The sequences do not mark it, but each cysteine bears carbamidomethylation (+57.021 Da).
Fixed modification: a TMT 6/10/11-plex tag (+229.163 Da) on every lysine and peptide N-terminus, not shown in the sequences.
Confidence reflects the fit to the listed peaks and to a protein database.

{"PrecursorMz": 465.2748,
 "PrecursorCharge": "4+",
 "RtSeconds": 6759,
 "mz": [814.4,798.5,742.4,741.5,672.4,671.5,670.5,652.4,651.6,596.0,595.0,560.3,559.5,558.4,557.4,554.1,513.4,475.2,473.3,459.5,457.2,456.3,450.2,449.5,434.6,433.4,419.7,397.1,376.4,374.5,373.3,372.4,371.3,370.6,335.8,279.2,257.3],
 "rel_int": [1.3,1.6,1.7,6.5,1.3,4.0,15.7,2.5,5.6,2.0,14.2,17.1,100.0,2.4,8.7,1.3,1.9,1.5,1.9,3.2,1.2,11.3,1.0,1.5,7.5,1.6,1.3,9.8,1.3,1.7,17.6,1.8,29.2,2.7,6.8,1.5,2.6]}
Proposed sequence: VVEIAPAAHLDPQLR
Est. probability: 90%
Theoretical neutral mass: 1857.0675 Da; Bond coverage: 4 of 14; Protein: Pyruvate carboxylase, mitochondrial (PC, P11498); Measured neutral mass: 1857.070 Da
Ion assignments: 257.3 y4++; 373.3 y10+++; 595.0 y11++ +A; 397.1 y11+++; 651.6 y12++ +I; 434.6 y12+++; 557.4 b3 +VVE; 670.5 b4 +I; 371.3 y6++ or b5++; 559.5 y10++ or b9++; 558.4 b3 13C; 671.5 b4 13C

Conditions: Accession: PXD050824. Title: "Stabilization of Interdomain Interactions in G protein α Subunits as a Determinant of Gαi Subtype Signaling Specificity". Biological source: Homo sapiens. On-bead tryptic digestion of proximity-labeled proteins, TMT 11-plex labeling, high-pH reversed-phase fractionation into eight fractions; nanoLC C18 50 cm, Orbitrap Fusion with multinotch SPS-MS3 quantitation. Enzyme used for proteolysis: trypsin. Spectra were acquired by CID fragmentation; the instrument was Orbitrap Fusion. MS2 resolution: low (0.5 m/z tolerance).